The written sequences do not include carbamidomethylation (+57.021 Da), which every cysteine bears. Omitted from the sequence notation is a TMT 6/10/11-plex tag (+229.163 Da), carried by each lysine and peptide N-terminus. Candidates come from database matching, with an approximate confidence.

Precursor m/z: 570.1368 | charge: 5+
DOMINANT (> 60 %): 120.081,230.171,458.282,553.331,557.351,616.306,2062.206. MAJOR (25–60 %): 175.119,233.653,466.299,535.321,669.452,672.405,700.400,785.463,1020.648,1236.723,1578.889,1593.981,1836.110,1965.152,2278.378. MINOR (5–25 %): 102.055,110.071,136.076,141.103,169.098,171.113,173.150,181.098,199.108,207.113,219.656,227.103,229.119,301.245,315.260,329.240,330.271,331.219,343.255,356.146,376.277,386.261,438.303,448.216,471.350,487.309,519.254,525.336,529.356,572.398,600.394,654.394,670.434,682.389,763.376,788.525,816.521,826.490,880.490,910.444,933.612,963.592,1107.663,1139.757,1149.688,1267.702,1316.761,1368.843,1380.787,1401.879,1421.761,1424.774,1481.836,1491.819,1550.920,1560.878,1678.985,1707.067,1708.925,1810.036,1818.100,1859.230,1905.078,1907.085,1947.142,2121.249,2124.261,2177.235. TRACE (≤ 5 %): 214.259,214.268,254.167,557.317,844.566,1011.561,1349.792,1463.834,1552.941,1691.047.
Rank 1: IDVLDPEELKSESAKEK
Match confidence: high
Modified residues: only the fixed ones
Elemental formula: C115[13C]16H220N24[15N]4O40
Protein: Protein PBDC1 (PBDC1, Q9BVG4)
Organism: Homo sapiens
Measured neutral mass: 2845.648 Da
Order not fixed by the main ion series: A14-E16
Explained peaks: 102.055: E immonium, 230.171: intact tag, 315.260: a1, 343.255: b1, 356.146: internal PEE, 376.277: y1, 458.282: b2, 487.309: y2-H2O, 529.356: a3, 557.351: b3, 600.394: internal ELK, 670.434: b4, 785.463: b5, 826.490: internal PEELK, 844.566: y3-H2O, 933.612: y4, 1011.561: b7, 1020.648: y5, 1149.688: y6, 1236.723: y7, 1593.981: y8, 1707.067: y9, 1818.100: y10-H2O, 1836.110: y10, 1947.142: y11-H2O, 1965.152: y11, 2062.206: y12, 2177.235: y13

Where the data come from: Derived from Homo sapiens. For digestion, trypsin was used. Mass spectrometer used: Q Exactive HF-X. The software merged each recognised isotope cluster into one peak at charge 1.